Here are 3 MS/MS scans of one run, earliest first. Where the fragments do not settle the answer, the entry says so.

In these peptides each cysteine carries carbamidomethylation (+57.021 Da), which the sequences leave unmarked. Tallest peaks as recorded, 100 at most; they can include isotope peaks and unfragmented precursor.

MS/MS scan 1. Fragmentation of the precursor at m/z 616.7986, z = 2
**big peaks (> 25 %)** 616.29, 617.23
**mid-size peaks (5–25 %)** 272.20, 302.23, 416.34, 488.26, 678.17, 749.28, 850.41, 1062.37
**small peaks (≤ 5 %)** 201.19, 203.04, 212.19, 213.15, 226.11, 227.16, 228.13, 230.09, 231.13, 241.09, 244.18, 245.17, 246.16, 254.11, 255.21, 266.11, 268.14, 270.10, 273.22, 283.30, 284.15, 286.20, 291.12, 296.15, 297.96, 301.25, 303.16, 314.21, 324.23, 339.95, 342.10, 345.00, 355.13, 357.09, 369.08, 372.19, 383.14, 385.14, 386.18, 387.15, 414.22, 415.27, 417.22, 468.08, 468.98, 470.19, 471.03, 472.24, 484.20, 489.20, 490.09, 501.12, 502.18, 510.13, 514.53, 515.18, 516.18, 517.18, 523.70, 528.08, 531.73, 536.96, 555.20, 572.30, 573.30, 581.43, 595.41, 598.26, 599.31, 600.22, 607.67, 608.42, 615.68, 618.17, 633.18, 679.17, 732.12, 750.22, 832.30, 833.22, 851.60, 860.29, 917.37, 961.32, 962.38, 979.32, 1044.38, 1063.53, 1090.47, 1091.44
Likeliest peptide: no reliable match

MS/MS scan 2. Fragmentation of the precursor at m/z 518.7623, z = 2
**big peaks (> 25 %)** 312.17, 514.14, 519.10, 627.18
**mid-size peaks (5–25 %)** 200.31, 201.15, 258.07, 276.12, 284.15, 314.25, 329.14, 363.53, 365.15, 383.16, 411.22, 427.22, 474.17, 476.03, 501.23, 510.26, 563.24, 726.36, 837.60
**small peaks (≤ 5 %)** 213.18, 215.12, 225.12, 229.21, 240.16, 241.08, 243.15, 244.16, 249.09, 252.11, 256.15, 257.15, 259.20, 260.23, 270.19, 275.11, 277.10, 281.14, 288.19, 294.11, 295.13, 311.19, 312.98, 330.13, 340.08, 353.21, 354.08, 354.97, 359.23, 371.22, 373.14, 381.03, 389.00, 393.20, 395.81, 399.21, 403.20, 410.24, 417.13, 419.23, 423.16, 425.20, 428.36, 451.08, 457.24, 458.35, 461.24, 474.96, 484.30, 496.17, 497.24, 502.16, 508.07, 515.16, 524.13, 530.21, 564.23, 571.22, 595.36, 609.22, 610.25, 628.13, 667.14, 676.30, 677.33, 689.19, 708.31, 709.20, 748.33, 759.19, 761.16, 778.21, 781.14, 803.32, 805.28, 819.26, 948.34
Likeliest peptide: unassigned

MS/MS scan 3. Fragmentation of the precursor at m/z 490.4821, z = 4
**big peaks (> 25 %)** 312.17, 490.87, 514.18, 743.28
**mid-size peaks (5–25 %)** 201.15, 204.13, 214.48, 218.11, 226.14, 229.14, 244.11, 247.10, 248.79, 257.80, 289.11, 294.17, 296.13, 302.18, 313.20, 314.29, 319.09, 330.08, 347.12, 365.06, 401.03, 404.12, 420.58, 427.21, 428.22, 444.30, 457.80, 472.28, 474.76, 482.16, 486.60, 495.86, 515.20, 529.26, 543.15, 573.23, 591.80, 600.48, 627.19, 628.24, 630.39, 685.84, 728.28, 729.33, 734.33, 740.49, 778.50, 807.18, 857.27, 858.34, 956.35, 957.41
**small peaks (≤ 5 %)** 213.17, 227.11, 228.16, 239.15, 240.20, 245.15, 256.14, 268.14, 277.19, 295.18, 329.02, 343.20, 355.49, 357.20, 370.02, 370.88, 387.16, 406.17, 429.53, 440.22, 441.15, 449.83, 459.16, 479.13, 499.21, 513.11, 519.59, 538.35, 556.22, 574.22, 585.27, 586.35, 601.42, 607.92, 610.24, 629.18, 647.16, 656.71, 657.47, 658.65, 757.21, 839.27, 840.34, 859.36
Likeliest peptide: WCGAN[Deamidated]GIDKVETLSDHR
Match confidence: 90%
Chemical formula: C82H127N25O29S
Intensity explained: 42%
Organism: Bacillus subtilis
Matched peaks: y(4)++ 257.80; y(2) 312.17; b(2) 347.12; b(3) 404.12; y(3) 427.21; y(13)+++ 495.86; y(4) 514.18; y(4) 13C 515.20; y(10)++ 600.48; y(5) 627.19; b(6) 647.16; y(12)++ 685.84; y(6) 728.28; y(6) 13C 729.33; y(13)++ or b(7)-NH3 743.28; y(7) 857.27; y(7) 13C 858.34; y(8) 956.35; y(8) 13C 957.41

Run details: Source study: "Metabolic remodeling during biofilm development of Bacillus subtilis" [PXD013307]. The biological material was derived from Bacillus subtilis subsp. subtilis NCIB 3610 = ATCC 6051 = DSM 10. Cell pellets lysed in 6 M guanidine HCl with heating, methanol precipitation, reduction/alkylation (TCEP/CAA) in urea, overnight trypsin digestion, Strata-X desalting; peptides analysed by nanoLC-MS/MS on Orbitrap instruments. Experimental condition: strain: NCIB 3610; material: pellicle biofilm cells; time: 28 h. Protein cleavage by trypsin. Fragmentation was carried out by HCD. Expect fragment mass errors of up to 0.5 m/z.